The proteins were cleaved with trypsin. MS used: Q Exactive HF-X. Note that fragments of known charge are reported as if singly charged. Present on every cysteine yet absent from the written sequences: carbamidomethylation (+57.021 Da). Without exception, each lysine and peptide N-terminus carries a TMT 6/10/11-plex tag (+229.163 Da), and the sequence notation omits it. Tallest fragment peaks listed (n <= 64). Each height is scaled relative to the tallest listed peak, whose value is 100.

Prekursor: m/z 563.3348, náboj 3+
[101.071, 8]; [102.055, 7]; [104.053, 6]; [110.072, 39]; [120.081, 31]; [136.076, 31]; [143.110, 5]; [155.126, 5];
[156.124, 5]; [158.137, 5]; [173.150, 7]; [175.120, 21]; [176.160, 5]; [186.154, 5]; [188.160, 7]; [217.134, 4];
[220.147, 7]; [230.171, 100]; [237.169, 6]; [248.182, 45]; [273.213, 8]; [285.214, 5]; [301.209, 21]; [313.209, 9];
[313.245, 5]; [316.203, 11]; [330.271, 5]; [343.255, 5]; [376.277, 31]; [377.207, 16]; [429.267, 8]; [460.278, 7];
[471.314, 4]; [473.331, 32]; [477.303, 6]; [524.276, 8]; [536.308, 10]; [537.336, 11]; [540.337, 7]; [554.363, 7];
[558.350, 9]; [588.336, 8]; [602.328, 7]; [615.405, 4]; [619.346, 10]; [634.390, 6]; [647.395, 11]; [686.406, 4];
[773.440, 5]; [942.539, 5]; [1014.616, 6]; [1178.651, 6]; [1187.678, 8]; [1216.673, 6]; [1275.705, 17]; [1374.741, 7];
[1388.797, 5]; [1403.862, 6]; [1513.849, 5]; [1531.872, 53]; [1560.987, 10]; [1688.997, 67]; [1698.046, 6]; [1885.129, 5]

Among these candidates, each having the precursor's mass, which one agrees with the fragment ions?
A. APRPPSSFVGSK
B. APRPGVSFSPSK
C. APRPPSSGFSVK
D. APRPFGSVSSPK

The answer is D. Matches among the b and y ions: 3 for A, 4 for B, 3 for C and 7 for D.

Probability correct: 99%
Explained peaks:
376.277  y1
473.331  y2
237.169  y2++
647.395  y4
301.209  b1
554.363  b3
942.539  b7
537.336  b3-NH3
634.390  b4-NH3
273.213  a1
120.081  immonium F
230.171  tag ion